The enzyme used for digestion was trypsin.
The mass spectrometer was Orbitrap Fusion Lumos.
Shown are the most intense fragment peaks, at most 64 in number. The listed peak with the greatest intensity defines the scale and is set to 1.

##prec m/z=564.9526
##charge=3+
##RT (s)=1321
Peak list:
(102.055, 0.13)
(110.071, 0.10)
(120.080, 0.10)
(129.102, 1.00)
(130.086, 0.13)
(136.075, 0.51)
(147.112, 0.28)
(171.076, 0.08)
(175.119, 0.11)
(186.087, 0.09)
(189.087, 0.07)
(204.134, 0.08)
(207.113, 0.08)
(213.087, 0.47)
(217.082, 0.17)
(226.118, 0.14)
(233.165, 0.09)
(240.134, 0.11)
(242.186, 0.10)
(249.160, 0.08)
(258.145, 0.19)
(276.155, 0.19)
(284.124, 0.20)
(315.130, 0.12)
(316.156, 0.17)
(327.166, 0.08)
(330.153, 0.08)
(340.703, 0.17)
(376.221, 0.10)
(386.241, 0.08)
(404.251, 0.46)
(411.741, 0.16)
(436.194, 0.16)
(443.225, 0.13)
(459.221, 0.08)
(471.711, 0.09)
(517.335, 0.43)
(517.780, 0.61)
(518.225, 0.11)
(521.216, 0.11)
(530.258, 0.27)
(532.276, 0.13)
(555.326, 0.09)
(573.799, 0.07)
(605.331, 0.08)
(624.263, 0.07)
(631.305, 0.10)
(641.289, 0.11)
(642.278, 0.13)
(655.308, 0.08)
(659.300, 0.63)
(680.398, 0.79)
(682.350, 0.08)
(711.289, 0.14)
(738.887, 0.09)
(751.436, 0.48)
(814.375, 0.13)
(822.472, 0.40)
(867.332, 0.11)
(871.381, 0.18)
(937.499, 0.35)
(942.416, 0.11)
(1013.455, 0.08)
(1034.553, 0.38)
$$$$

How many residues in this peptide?
Length: 15 residues.

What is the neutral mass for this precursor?
Neutral mass = 3 × (m/z − 1.00728) = 1691.836 Da.

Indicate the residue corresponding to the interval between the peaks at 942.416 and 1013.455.
A difference of 71.039 is observed; it matches alanine (A), residue mass 71.037.

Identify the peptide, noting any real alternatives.
TDKNAEPDAAYIKEK (0.99)

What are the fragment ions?
imm. E 102.055
y1-H2O+ 129.102
y1-NH3+ 130.086
imm. Y 136.075
y1+ 147.112
int(NA) 186.087
a2+ 189.087
int(PD) 213.087
b2+ 217.082
int(IK) 242.186
y2-H2O+ 258.145
y2+ 276.155
int(PDA) 284.124
int(NAE) 315.130
b3-H2O+ 327.166
b6++ 330.153
y5++ 340.703
y6++ 376.221
y3-H2O+ 386.241
y3+ 404.251
y7++ 411.741
b8++ 436.194
int(KNAE) 443.225
b4+ 459.221
b9++ 471.711
y4+ 517.335
y9++ 517.780
int(PDAAY) 518.225
b5+ 530.258
a6+ 631.305
b6-H2O+ 641.289
b6-NH3+ 642.278
b6+ 659.300
y5+ 680.398
y13++ 738.887
y6+ 751.436
y7+ 822.472
b8+ 871.381
y8+ 937.499
b9+ 942.416
b10+ 1013.455
y9+ 1034.553